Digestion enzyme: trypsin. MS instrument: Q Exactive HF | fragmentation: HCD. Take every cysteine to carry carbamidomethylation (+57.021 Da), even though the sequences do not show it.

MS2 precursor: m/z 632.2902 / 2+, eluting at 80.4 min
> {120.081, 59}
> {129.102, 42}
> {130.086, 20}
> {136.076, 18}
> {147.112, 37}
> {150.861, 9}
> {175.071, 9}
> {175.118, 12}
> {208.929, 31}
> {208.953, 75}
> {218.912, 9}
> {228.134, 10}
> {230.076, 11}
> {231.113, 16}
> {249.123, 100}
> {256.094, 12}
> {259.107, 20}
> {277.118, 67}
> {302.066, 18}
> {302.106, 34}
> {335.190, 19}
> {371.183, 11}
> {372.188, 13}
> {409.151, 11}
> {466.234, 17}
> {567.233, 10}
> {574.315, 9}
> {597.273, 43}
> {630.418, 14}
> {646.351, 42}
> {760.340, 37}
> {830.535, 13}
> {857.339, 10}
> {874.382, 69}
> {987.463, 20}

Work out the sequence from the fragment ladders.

The 2+ precursor at m/z 632.2902 corresponds to a neutral mass of 1262.566 Da.

Reading from the C-terminal end, the y series starts at water plus a proton (19.018):
y1 147.112: +128.094 = K
y3 335.190: +188.078 = possibly G + M, or S + T (order not shown)
y4 466.234: +131.044 = M
y5 597.273: +131.039 = M
y6 760.340: +163.067 = Y
y7 874.382: +114.042 = N
y8 987.463: +113.081 = L/I
From: last y ion; to: whole peptide (MH+); difference: 276.11 = possibly E + F (order not shown)

So far the sequence reads [276.11 Da]LNYMM[188.078 Da]K, with masses in place of the unread parts. Read L as L or I.

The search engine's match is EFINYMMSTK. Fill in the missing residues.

EF accounts for the 276.11 gap (calc. 276.111).
ST accounts for the 188.078 gap (calc. 188.080).
Whole peptide: calculated 1262.568 Da, measured 1262.566.

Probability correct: 99%
Explained peaks: 249.123 (a2); 874.382 (y7); 277.118 (b2); 120.081 (Imm-F); 597.273 (y5); 129.102 (y1-H2O); 147.112 (y1); 760.340 (y6); 259.107 (b2-H2O); 987.463 (y8); 130.086 (y1-NH3); 335.190 (y3); 136.076 (Imm-Y); 466.234 (y4); 372.188 (b3-H2O); 409.151 (internal NYM); 857.339 (y7-NH3); 228.134 (internal IN)